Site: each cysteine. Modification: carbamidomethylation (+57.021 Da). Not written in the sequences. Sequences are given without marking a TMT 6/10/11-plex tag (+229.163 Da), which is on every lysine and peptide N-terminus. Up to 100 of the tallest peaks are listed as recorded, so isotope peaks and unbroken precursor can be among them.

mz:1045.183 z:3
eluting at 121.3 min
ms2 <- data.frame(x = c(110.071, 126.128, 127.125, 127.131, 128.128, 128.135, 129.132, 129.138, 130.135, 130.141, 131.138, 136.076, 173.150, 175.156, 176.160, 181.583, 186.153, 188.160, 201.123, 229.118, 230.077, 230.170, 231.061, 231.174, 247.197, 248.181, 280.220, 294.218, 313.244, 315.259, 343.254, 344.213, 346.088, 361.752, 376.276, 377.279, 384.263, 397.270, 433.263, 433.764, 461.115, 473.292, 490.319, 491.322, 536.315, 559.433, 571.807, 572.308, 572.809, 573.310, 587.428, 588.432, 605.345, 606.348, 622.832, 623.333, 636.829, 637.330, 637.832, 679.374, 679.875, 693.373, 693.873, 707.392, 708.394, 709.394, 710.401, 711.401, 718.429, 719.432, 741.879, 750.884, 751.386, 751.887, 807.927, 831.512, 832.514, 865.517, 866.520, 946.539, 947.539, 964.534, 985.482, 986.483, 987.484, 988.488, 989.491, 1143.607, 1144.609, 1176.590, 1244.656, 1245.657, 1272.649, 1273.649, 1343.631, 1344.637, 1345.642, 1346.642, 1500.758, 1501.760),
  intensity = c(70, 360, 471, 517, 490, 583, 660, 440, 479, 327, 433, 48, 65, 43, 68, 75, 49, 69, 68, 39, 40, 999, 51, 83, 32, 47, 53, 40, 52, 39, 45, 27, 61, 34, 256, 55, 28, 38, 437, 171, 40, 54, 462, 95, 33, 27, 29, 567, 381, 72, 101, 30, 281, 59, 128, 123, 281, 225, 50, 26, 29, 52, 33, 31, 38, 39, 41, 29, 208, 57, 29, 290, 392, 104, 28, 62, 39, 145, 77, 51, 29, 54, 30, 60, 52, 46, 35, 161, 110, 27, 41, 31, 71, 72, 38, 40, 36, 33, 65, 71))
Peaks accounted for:
376.28: y(1)
490.32: y(2)
605.35: y(3)
718.43: y(4)
831.51: y(5)
946.54: y(6)
1176.59: y(8)
587.43: b(1)
294.22: b(1)(2+)
865.52: b(3)
433.26: b(3)(2+)
1143.61: b(5)
572.31: b(5)(2+)
1272.65: b(6)
636.83: b(6)(2+)
693.37: b(7)(2+)
1500.76: b(8)
750.88: b(8)(2+)
473.29: y(2)-NH3
741.88: b(8)-H2O(2+)
559.43: a(1)
1244.66: a(6)
201.12: int. ID-CO
229.12: int. ID
230.08: int. ND
231.06: int. DD
346.09: int. DDD
461.12: int. DDDD
136.08: immonium Y
230.17: whole tag
126.13: reporter
127.13: reporter
127.13: reporter
128.13: reporter
128.14: reporter
129.13: reporter
129.14: reporter
130.14: reporter
130.14: reporter
131.14: reporter
231.17: whole tag isotope
377.28: y(1) isotope
433.76: b(3)(2+) isotope
491.32: y(2) isotope
572.81: b(5)(2+) isotope
573.31: b(5)(2+) 2nd isotope
588.43: b(1) isotope
606.35: y(3) isotope
637.33: b(6)(2+) isotope
637.83: b(6)(2+) 2nd isotope
693.87: b(7)(2+) isotope
719.43: y(4) isotope
751.39: b(8)(2+) isotope
751.89: b(8)(2+) 2nd isotope
832.51: y(5) isotope
866.52: b(3) isotope
947.54: y(6) isotope
1144.61: b(5) isotope
1245.66: a(6) isotope
1273.65: b(6) isotope
1501.76: b(8) isotope
Matches: {"KYDYDEIDLNDDDDDIIDNK": "99%"}
Modified residues: only the fixed ones; Chemical formula: C127[13C]12H212N27[15N]3O51; Calculated mass: 3132.5231 Da; Intensity explained: 87%; Order taken from the database: Y2-D3, Y4-D5, L9-D12

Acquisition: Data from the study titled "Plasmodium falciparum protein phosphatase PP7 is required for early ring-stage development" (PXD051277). Sample species: Plasmodium falciparum 3D7. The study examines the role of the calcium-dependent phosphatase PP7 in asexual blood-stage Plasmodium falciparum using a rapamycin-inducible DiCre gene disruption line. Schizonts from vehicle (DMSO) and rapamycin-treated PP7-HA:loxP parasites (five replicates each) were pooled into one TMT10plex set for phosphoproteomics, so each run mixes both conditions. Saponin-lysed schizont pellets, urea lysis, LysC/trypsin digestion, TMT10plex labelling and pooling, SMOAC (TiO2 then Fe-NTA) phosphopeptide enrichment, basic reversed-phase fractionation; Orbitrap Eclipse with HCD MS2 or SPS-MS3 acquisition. Experimental condition: strain: 3D7 DiCre PP7-HA:loxP; material: schizonts (saponin-lysed parasite pellet); medium: RPMI 1640 with Albumax II in human erythrocytes; extract: SMOAC phosphopeptide enrichment, basic reversed-phase fractionation; tmt channels: vehicle (DMSO) vs rapamycin-induced PP7 disruption, 5 each; fraction: fraction 4. Enzyme: trypsin. Acquisition: HCD on Orbitrap Eclipse.